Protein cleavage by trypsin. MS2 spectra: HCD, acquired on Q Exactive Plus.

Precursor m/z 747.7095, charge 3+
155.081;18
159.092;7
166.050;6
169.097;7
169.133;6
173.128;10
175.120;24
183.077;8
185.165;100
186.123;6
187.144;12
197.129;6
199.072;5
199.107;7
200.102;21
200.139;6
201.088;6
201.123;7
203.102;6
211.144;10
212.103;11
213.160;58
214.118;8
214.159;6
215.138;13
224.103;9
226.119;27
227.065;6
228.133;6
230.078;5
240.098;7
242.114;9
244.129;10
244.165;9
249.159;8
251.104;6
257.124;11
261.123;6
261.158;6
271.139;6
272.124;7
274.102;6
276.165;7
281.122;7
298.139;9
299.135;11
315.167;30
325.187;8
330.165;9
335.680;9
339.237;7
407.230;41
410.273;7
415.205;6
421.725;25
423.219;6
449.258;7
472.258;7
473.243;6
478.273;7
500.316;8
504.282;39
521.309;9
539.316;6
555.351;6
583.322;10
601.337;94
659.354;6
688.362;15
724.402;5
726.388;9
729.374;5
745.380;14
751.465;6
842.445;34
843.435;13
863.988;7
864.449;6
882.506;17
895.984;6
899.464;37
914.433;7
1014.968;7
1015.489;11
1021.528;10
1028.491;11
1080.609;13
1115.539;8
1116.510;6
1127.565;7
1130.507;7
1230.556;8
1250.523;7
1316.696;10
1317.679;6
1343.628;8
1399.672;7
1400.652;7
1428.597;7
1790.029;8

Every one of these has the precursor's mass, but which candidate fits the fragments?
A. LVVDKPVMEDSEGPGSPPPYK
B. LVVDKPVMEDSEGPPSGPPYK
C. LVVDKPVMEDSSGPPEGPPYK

Answer: A
Ion matches (b and y): 17 for A, 15 for B and 10 for C.

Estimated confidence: confident
Marked peaks: 185.165 a2, 601.337 y5, 213.160 b2, 407.230 y3, 504.282 y4, 899.464 y9, 842.445 y8, 421.725 y8 2+, 155.081 int(GP), 882.506 b8, 688.362 y6, 745.380 y7, 299.135 int(GPGS), 1028.491 y10, 212.103 int(GPG), 244.129 y4-NH3 2+, 224.103 int(PGS-H2O), 335.680 y6-H2O 2+, 242.114 int(PGS), 1230.556 y12, 1115.539 y11, 1399.672 b13, 1014.968 y19 2+, 751.465 b7, 274.102 int(SEG), 169.133 int(PV-CO), 261.123 int(PY), 197.129 int(PV), 555.351 b5